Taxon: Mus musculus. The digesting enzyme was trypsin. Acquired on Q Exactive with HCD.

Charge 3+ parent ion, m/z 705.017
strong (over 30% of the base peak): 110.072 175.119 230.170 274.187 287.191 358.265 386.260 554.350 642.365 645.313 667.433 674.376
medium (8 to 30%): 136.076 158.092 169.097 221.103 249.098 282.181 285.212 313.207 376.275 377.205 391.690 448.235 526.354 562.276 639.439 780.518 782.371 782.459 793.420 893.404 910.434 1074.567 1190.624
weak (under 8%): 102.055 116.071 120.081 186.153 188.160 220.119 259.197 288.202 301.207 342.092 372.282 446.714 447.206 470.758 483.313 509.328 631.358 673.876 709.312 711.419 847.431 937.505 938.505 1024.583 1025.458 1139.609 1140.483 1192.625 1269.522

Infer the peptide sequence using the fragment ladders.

Taking the precursor at m/z 705.017 with its charge of 3+, we get a neutral mass of 2112.029 Da.

y series, C-terminal residue first, counted from water plus a proton (19.018):
y1 175.119: +156.101 = R
y2 288.202: +113.083 = L/I
y3 448.235: +160.033 = C(+57.02)
y4 562.276: +114.041 = N
y5 709.312: +147.036 = M(+15.99)
Step from the final y ion to the whole peptide (MH+): 1403.72 = a stretch that the mass alone does not identify

b series read N-terminus first; origin at a proton (1.007):
b1 287.191: +286.184 = G with the terminal +229.16
b2 386.260: +99.069 = V
b3 483.313: +97.053 = P
b4 554.350: +71.037 = A
b5 667.433: +113.083 = L/I
b6 780.518: +113.085 = L/I
b8 1024.583: +244.065 = a mass that would fit D + E
b9 1139.609: +115.026 = D

From b 1139.609, y 709.312 and the neutral mass: 265.12 = a mass that would fit H + Q

That gives [TMT6plex]-GVPALL[244.065]D[265.12]M[Oxidation]NC[Carbamidomethyl]LR; these steps do not settle the rest. L = Leu or Ile.

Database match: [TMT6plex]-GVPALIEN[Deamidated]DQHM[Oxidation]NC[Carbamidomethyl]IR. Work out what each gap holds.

244.065 = EN[Deamidated] (calculated 244.070)
265.12 = QH (calculated 265.117)
Peptide mass: 2112.029 Da (calculated).

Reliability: good, 95%
Explained peaks: 175.119 [y1] | 288.202 [y2] | 448.235 [y3] | 562.276 [y4] | 709.312 [y5] | 287.191 [b1] | 386.260 [b2] | 483.313 [b3] | 554.350 [b4] | 667.433 [b5] | 780.518 [b6] | 1024.583 [b8] | 1139.609 [b9] | 158.092 [y1-17] | 645.313 [y5-64] | 782.371 [y6-64] | 910.434 [y7-64] | 1025.458 [y8-64] | 1140.483 [y9-64] | 1269.522 [y10-64] | 259.197 [a1] | 358.265 [a2] | 526.354 [a4] | 639.439 [a5] | 169.097 [int PA] | 282.181 [int PAL] | 102.055 [imm. E] | 110.072 [imm. H] | 230.170 [intact tag]